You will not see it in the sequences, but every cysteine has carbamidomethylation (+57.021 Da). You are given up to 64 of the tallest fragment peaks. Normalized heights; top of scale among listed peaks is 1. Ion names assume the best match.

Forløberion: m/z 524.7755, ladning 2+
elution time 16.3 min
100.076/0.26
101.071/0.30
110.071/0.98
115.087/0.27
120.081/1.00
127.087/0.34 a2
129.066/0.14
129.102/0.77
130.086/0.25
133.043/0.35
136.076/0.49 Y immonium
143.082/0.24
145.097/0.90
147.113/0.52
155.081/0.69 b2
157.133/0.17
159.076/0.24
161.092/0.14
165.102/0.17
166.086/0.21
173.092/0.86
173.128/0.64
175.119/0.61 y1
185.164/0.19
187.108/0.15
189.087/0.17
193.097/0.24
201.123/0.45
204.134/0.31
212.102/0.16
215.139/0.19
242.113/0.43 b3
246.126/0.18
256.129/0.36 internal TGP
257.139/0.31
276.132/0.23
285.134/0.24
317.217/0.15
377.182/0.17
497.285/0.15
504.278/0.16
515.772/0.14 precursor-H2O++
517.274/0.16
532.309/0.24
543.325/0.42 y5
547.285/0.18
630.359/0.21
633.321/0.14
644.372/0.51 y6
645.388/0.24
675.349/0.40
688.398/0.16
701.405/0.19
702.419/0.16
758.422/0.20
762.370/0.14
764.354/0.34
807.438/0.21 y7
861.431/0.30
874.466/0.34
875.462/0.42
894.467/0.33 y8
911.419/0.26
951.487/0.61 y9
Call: PGSYTGPTIR
Reliability: very strong
PTMs: none | Chemical formula: C46H73N13O15 | Calculated monoisotopic mass: 1047.5349 Da | Explained intensity: 24% | Cleavages seen: 6 of 9 | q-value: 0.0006 | Residues whose order the peaks leave open: G6-I9

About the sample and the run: Source organism: Arabidopsis thaliana. Conditions of this sample: material: anthers; time: flower stage 12-15; genotype: wild type; extract: anti-FLAG immunoprecipitation. Proteins were subjected to digestion with trypsin. Fragment spectra were generated by HCD and measured on LTQ.